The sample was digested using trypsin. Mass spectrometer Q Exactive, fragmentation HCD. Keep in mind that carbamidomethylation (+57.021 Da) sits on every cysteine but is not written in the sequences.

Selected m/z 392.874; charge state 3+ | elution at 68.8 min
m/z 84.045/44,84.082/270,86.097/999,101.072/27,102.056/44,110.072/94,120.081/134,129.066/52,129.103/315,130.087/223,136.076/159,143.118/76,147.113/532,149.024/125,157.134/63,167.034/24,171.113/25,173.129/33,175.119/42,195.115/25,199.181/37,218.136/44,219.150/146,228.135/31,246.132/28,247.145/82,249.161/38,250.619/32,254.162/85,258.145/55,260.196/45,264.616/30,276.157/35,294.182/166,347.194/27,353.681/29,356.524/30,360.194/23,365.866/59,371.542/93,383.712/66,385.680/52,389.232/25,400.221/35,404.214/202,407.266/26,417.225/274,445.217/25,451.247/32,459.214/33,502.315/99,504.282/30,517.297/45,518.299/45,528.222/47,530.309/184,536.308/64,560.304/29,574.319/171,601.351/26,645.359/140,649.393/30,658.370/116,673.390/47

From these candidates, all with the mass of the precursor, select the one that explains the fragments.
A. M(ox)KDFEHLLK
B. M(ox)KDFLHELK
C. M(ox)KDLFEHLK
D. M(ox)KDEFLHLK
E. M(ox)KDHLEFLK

Result: E, M(ox)KDHLEFLK. Matches (b and y ions) = 4 for A, 4 for B, 4 for C, 4 for D and 10 for E.

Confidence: 99%
Assignments: [(84.045, "imm. E-H2O"), (84.082, "imm. K-NH3"), (86.097, "imm. L/I"), (102.056, "imm. E"), (110.072, "imm. H"), (120.081, "imm. F"), (129.103, "y1-H2O"), (130.087, "y1-NH3"), (147.113, "y1"), (260.196, "y2"), (264.616, "b4(2+)"), (371.542, "p-CH4SO(3+)"), (385.680, "b6(2+)"), (407.266, "y3"), (451.247, "y7(2+)"), (459.214, "b7(2+)"), (518.299, "y4-H2O"), (528.222, "b4"), (536.308, "y4"), (649.393, "y5")]